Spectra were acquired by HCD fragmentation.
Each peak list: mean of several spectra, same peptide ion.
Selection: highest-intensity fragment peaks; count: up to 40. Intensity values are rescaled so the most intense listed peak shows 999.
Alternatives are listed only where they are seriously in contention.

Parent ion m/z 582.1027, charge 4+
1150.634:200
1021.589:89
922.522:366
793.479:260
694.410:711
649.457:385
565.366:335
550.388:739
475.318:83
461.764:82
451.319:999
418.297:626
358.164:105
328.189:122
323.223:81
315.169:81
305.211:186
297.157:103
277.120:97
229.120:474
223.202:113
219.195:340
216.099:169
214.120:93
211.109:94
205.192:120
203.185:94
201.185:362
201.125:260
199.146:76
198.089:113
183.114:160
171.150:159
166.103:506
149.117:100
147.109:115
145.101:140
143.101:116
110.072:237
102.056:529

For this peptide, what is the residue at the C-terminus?
Lysine (K)

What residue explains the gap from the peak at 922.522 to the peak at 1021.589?
The spacing of 99.067 matches valine (V), whose residue mass is 99.068.

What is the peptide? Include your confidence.
[+304.2054]-LFEVEVEVVNTLVVK[+304.2054], probability 99%

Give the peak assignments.
- 451.319: y1 +K[+304.2054]
- 550.388: y2 +V
- 649.457: y3 +V
- 418.297: b1 +[+304.2054]-L
- 565.366: b2 +F
- 694.410: b3 +E
- 793.479: b4 +V
- 922.522: b5 +E
- 1021.589: b6 +V
- 1150.634: b7 +E
- 171.150: int. VV-CO
- 198.089: int. NT-H2O
- 199.146: int. VV
- 201.125: int. EV-CO
- 211.109: int. EV-H2O
- 214.120: int. VN
- 216.099: int. NT
- 229.120: int. EV
- 277.120: int. FE
- 297.157: int. VNT-H2O
- 315.169: int. VNT
- 328.189: int. VEV
- 358.164: int. EVE
- 102.056: imm E
- 305.211: whole tag